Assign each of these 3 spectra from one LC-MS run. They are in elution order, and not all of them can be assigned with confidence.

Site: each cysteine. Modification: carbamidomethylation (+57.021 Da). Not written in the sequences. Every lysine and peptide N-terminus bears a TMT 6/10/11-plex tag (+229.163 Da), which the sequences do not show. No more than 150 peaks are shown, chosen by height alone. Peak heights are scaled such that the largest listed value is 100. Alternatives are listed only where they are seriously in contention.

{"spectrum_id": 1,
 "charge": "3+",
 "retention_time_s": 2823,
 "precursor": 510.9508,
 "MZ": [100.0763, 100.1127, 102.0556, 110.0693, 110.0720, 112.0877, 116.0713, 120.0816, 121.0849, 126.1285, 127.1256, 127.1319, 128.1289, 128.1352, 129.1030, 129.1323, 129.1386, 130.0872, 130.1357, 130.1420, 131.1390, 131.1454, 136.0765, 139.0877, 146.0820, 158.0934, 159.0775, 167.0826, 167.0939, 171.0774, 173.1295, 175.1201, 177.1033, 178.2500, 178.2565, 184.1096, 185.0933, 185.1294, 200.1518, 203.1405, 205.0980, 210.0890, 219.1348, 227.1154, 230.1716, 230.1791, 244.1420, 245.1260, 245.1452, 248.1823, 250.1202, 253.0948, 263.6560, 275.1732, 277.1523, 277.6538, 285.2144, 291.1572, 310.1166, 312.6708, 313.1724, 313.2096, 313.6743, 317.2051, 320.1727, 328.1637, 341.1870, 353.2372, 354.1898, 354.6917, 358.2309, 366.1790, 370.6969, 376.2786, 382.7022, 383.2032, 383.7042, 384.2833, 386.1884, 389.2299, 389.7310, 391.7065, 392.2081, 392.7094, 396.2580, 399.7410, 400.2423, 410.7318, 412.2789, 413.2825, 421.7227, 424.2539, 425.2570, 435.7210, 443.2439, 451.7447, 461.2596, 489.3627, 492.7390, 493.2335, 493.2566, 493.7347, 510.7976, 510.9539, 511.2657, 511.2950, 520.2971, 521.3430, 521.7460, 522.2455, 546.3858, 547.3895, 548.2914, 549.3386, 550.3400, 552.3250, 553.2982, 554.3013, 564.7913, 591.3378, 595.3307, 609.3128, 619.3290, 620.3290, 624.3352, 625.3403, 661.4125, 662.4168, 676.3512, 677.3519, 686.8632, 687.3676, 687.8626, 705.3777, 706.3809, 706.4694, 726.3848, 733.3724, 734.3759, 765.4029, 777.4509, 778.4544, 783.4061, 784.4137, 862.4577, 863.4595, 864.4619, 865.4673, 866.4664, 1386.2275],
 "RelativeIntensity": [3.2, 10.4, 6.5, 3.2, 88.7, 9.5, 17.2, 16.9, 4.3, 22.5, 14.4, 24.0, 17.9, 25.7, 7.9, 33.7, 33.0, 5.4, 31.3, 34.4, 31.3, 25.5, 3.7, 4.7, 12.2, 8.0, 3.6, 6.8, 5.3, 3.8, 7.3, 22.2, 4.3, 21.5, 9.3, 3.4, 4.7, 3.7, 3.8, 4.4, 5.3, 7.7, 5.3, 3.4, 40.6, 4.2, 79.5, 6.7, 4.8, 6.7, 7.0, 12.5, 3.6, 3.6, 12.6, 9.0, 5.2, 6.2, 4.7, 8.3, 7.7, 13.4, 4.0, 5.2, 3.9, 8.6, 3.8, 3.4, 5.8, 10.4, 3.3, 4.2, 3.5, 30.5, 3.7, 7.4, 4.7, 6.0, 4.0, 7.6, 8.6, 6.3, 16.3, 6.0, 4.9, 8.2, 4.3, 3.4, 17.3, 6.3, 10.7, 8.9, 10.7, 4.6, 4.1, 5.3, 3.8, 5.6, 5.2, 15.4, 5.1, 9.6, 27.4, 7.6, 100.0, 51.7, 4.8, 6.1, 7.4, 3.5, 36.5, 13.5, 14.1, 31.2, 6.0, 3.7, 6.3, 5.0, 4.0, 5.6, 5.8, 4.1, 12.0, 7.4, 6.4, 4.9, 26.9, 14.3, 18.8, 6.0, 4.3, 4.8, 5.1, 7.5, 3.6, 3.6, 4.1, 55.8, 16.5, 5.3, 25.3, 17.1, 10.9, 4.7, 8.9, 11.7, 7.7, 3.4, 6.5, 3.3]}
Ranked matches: {"SSGSAGGHN(deam)GIK": "99%"}
Chemical formula: C58[13C]8H109N17[15N]2O22
Intensity explained: 43%
Source protein: Peptidyl-tRNA hydrolase (pth, B8FZA5)
Taxon: Desulfitobacterium hafniense
Fragment assignments:
110.0720: imm H
733.3724: b7
230.1716: whole tag
546.3858: y3
130.1420: tag reporter
129.1323: tag reporter
129.1386: tag reporter
130.1357: tag reporter
131.1390: tag reporter
376.2786: y1
661.4125: y4
128.1352: tag reporter
131.1454: tag reporter
127.1319: tag reporter
126.1285: tag reporter
676.3512: b6
128.1289: tag reporter
734.3759: b7 isotope
493.2335: b9^2
127.1256: tag reporter
662.4168: y4 isotope
548.2914: b4
547.3895: y3 isotope
619.3290: b5
493.7347: b9^2 isotope
399.7410: y5^2
510.9539: parent^3
705.3777: a7
521.7460: b10^2
620.3290: b5 isotope
677.3519: b6 isotope
489.3627: y2
591.3378: a5
317.2051: b1
520.2971: a4
310.1166: internal-GHN(deam)
435.7210: b8^2
400.2423: y5^2 isotope
443.2439: b3-H2O
461.2596: b3
706.3809: a7 isotope
522.2455: b10^2 isotope

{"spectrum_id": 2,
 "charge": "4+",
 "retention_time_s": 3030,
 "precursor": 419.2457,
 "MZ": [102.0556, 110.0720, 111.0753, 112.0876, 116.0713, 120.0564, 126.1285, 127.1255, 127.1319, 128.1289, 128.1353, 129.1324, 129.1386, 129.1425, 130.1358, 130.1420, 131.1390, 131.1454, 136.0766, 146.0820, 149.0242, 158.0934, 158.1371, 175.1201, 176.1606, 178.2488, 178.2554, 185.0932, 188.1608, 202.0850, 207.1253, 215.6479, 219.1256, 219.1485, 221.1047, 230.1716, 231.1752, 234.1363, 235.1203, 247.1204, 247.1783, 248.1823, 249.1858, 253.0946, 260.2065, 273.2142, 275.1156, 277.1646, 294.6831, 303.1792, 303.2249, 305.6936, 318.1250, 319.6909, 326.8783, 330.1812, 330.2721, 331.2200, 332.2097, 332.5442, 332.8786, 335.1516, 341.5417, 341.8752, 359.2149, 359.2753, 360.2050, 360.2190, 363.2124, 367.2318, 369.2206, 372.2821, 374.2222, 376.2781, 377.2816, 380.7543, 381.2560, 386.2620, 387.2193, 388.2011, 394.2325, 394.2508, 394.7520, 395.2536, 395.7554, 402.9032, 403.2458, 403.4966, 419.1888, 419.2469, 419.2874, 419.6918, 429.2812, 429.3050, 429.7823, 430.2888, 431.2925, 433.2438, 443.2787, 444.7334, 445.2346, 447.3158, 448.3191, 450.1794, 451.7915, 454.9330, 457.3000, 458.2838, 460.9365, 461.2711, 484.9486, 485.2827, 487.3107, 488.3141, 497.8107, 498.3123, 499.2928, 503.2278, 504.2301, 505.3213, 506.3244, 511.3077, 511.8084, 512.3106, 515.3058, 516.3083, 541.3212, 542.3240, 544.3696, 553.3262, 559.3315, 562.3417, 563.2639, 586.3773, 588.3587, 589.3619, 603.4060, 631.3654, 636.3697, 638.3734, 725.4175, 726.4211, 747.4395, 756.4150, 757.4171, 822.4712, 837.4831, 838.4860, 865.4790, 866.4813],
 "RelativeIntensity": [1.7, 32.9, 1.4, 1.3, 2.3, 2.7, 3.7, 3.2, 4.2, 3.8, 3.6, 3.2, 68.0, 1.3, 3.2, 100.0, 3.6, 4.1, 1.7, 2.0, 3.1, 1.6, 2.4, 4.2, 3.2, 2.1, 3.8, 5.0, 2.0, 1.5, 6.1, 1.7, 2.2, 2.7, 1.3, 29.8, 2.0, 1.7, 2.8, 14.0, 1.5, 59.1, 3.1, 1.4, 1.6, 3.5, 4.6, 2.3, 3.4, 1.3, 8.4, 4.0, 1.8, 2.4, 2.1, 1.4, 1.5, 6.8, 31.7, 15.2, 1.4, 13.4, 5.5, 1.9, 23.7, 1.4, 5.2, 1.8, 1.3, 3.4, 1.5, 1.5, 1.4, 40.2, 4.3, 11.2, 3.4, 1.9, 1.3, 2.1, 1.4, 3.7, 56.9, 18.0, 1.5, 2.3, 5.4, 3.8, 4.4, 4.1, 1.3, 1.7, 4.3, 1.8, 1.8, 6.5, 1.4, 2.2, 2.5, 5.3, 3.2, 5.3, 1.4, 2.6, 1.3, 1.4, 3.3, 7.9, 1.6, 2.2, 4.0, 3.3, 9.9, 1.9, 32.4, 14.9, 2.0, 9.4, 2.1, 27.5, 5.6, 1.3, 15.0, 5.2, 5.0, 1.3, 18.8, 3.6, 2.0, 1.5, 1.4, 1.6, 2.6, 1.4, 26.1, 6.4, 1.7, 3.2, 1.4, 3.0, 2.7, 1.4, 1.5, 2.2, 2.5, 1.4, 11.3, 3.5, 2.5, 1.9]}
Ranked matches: {"ISGTYASAIMAK at M+3": "50%"}
Fragment assignments:
130.1420: tag reporter
129.1386: tag reporter
376.2781: y1
230.1716: whole tag
588.3587: b4
487.3107: b3
430.2888: b2
589.3619: b4 isotope
447.3158: y2
377.2816: y1 isotope
127.1319: tag reporter
131.1454: tag reporter
128.1289: tag reporter
126.1285: tag reporter
128.1353: tag reporter
131.1390: tag reporter
129.1324: tag reporter
127.1255: tag reporter
130.1358: tag reporter
231.1752: whole tag isotope
488.3141: b3 isotope
429.3050: y2-H2O
136.0766: imm Y
215.6479: y2-NH3^2
448.3191: y2 isotope
431.2925: b2 isotope
129.1425: tag reporter

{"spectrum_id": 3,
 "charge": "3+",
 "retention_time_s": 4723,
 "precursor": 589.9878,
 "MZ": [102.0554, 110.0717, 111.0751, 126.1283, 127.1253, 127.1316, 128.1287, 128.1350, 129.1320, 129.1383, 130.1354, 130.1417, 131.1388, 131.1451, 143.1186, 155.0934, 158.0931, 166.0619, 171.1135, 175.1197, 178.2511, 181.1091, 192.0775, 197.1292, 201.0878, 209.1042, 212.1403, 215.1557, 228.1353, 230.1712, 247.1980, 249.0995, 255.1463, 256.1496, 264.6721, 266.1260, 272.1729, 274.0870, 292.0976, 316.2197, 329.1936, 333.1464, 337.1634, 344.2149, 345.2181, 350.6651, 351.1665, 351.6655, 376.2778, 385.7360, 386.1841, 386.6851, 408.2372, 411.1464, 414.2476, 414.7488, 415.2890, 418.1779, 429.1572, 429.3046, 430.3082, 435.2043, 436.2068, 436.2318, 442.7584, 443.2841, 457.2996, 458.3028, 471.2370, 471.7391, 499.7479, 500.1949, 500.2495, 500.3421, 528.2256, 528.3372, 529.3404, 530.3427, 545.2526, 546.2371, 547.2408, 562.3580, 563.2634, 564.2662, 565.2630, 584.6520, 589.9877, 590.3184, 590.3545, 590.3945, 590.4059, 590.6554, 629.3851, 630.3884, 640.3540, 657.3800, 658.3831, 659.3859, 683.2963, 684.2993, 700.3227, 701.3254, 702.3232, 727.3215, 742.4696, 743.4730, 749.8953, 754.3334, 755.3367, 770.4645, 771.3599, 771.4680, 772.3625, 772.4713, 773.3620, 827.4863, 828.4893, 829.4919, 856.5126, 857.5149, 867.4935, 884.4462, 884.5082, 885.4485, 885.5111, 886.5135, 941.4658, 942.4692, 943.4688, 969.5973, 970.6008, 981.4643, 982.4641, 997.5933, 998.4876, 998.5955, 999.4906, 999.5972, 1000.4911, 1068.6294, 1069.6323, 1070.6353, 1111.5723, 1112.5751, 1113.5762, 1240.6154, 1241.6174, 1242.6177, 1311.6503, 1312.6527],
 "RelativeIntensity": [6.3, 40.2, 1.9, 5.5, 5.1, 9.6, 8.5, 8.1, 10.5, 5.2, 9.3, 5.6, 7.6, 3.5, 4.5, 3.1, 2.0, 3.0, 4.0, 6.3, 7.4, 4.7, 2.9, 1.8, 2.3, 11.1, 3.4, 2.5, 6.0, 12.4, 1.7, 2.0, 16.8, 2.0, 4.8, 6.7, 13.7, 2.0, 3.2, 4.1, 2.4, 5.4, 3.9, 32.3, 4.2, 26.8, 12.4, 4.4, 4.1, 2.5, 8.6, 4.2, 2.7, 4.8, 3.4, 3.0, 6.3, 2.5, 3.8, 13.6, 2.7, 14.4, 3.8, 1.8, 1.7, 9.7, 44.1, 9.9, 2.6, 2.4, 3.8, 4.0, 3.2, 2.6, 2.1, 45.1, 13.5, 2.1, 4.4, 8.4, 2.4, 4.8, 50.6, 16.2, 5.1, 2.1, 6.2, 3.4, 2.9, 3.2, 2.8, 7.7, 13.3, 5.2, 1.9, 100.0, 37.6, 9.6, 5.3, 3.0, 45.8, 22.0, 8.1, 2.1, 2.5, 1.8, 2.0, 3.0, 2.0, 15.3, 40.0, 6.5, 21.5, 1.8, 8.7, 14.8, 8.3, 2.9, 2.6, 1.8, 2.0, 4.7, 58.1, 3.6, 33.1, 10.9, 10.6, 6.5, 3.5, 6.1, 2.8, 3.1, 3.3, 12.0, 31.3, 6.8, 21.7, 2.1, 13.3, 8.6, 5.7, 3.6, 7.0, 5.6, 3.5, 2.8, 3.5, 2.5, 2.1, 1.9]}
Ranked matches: {"NIAELGGLAHQM(diox)PR": "90%"}
Chemical formula: C72[13C]4H127N22[15N]O23S
Intensity explained: 91%
Source protein: Proton-translocating NADH-quinone oxidoreductase, chain M (Dhaf_3742, B8FRJ8)
Taxon: Desulfitobacterium hafniense
Fragment assignments:
657.3800: b4
884.5082: b7
563.2634: y4
700.3227: y5
528.3372: b3
457.2996: b2
110.0717: imm H
771.3599: y6
658.3831: b4 isotope
885.5111: b7 isotope
344.2149: b1
998.4876: y9
350.6651: y5^2
701.3254: y5 isotope
999.4906: y9 isotope
772.3625: y6 isotope
255.1463: y2-NH3
564.2662: y4 isotope
770.4645: b5
827.4863: b6
435.2043: y3
272.1729: y2
429.3046: a2
529.3404: b3 isotope
629.3851: a4
1000.4911: y9 2nd isotope
351.1665: y5^2 isotope
230.1712: whole tag
997.5933: b8
209.1042: internal-AH
886.5135: b7 2nd isotope
941.4658: y8
129.1320: tag reporter
458.3028: b2 isotope
659.3859: b4 2nd isotope
127.1316: tag reporter
130.1354: tag reporter
773.3620: y6 2nd isotope
386.1841: y6^2
1068.6294: b9
128.1287: tag reporter
546.2371: y4-NH3
828.4893: b6 isotope
702.3232: y5 2nd isotope
128.1350: tag reporter
131.1388: tag reporter
1111.5723: y10
998.5955: b8 isotope
266.1260: internal-HQ
942.4692: y8 isotope
771.4680: b5 isotope
175.1197: y1
102.0554: imm E
589.9877: parent^3
969.5973: a8
228.1353: internal-LGG
1069.6323: b9 isotope
130.1417: tag reporter
1112.5751: y10 isotope
126.1283: tag reporter
683.2963: y5-NH3
129.1383: tag reporter
630.3884: a4 isotope
127.1253: tag reporter
181.1091: internal-AH-CO
884.4462: y7
143.1186: internal-LG-CO
351.6655: y5^2 2nd isotope
545.2526: y4-H2O
345.2181: b1 isotope
386.6851: y6^2 isotope
316.2197: a1
171.1135: internal-LG
500.1949: internal-AHQM(diox)
337.1634: internal-AHQ
499.7479: y9^2
429.1572: internal-HQM(diox)
436.2068: y3 isotope
1070.6353: b9 2nd isotope
885.4485: y7 isotope
1113.5762: y10 2nd isotope
943.4688: y8 2nd isotope
131.1451: tag reporter
1241.6174: y11 isotope
590.3184: parent^3 isotope
982.4641: y9-NH3 isotope
292.0976: internal-QM(diox)
500.2495: y9^2 isotope
981.4643: y9-NH3
684.2993: y5-NH3 isotope
754.3334: y6-NH3
829.4919: b6 2nd isotope
970.6008: a8 isotope
1240.6154: y11
430.3082: a2 isotope
856.5126: a7
500.3421: a3
471.2370: y8^2
742.4696: a5
418.1779: y3-NH3
1242.6177: y11 2nd isotope
547.2408: y4-NH3 isotope
471.7391: y8^2 isotope
201.0878: internal-AE
1311.6503: y12
530.3427: b3 2nd isotope
999.5972: b8 2nd isotope
755.3367: y6-NH3 isotope
158.0931: y1-NH3
256.1496: y2-NH3 isotope
1312.6527: y12 isotope
111.0751: imm H isotope
640.3540: b4-NH3
857.5149: a7 isotope
743.4730: a5 isotope
772.4713: b5 2nd isotope

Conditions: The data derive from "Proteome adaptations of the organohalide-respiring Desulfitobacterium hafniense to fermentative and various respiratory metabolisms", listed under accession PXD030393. Sampled organism(s): Desulfitobacterium hafniense DCB-2. Recorded for this sample: strain: DCB-2; material: cells; extract: OFF-Gel peptide fraction; fraction: 09. Proteins were proteolysed with trypsin. Data were collected with HCD fragmentation on Orbitrap Fusion Lumos.